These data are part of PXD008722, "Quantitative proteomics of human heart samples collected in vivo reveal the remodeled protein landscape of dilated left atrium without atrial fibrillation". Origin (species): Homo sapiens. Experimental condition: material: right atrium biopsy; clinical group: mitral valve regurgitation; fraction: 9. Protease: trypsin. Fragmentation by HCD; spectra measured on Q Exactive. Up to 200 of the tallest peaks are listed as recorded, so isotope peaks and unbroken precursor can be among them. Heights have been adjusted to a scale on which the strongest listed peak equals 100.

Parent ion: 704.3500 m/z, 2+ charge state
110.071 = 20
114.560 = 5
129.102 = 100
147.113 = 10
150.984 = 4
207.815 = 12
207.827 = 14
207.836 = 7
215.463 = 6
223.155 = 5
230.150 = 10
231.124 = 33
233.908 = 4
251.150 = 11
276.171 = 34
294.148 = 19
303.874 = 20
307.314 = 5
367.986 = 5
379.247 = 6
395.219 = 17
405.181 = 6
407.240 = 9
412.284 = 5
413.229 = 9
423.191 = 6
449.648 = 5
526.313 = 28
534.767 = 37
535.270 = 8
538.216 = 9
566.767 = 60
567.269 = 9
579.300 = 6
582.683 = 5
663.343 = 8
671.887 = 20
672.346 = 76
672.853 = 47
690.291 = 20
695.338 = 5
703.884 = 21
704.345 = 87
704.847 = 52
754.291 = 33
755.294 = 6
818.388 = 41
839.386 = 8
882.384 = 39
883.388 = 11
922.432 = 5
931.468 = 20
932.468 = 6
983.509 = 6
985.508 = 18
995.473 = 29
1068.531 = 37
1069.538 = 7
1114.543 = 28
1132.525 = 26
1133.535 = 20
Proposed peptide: FKHLKSEDEM[+15.9949]K
ID confidence: 0.99
Also possible: n/a
Mods: oxidation on M10; Calculated mass: 1406.6864 Da; Precursor mass error: -0.7 ppm; Bonds covered: 8 of 10; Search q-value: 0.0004; Protein: Myoglobin (MB, P02144); Protein positions: 47-57; Residues the ladder does not order: F1-K2, S6-E7
Fragment ions: y1 +K (147.113); y2 +M[+15.9949] (294.148); y3 +E (423.191); y4 +D (538.216); y6 +SE (754.291); y7 +K (882.384); y8 +L (995.473); y9 +H (1132.525); y9^2+ (566.767); b2 +FK (276.171); b3 +H (413.229); b4 +L (526.313); b8 (985.508); b9 +E (1114.543); y1-H2O (129.102); y2-CH4SO (230.150); y3-H2O (405.181); y6-CH4SO (690.291); y7-CH4SO (818.388); y8-CH4SO (931.468); y9-CH4SO (1068.531); y9-CH4SO^2+ (534.767); b3-H2O (395.219); precursor-CH4SO^2+ (672.346); precursor-H2O^2+ (695.338); precursor^2+ (704.345); internal HL-CO (223.155); internal HL (251.150); internal KHL (379.247); immonium H (110.071); y9-CH4SO^2+ 13C (535.270); y9^2+ 13C (567.269); precursor-CH4SO^2+ 13C (672.853); precursor^2+ 13C (704.847); y6 13C (755.294); y7 13C (883.388); y8-CH4SO 13C (932.468); y9-CH4SO 13C (1069.538); y9 13C (1133.535)